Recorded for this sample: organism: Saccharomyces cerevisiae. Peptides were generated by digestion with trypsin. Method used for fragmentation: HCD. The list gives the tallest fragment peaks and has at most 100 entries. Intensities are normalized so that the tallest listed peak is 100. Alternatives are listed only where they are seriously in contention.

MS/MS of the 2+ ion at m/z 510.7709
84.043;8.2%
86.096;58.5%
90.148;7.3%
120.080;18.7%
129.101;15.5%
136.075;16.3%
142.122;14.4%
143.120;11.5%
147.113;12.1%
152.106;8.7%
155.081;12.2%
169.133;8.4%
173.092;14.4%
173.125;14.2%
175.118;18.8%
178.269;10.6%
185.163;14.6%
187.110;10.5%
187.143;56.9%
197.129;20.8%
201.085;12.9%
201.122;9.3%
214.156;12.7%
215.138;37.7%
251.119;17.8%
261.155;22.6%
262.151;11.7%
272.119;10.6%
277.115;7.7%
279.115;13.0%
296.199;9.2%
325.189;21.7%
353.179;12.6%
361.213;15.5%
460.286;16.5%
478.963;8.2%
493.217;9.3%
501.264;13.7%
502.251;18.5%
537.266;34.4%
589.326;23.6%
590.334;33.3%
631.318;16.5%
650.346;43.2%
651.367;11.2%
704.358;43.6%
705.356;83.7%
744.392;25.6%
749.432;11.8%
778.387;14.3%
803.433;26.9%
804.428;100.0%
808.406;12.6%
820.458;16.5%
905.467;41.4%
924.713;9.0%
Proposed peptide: EAAVLFENK (confident, 99%)
Formula: C46H73N11O15 | Calculated monoisotopic mass: 1019.5288 Da | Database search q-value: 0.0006 | Measured neutral mass: 1019.527 Da | Order not fixed by the main ion series: E1-A2, F6-E7
Assigned peaks: 147.113 [y1], 261.155 [y2], 537.266 [y4], 650.346 [y5], 749.432 [y6], 820.458 [y7], 201.085 [b2], 272.119 [b3], 129.101 [y1-H2O], 803.433 [y7-NH3], 353.179 [b4-H2O], 173.092 [a2], 502.251 [prec-NH3++], 84.043 [immonium E-H2O], 86.096 [immonium L/I], 120.080 [immonium F]